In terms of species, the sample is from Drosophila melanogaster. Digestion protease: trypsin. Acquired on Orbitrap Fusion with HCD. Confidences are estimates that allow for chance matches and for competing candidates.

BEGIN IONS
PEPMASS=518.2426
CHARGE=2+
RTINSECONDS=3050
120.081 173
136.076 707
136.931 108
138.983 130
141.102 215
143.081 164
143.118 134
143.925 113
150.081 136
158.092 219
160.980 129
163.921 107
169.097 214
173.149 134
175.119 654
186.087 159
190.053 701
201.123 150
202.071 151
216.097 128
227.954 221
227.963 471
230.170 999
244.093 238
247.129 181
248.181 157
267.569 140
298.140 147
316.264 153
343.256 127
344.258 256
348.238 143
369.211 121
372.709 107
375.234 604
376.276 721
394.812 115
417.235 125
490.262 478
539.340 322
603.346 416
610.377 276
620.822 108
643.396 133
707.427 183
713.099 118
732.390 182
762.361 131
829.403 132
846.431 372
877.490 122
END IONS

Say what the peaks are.
* 158.09 = y1-NH3
* 175.12 = y1
* 190.05 = b1
* 375.23 = y3
* 490.26 = y4
* 603.35 = y5
* 732.39 = y6
* 829.40 = y7-NH3
* 846.43 = y7

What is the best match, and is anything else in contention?
(ac)-M(ox)NELDSLR (confident, 99%)

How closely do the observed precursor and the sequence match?
Calculated m/z 518.2424 implies an error of +0.4 ppm.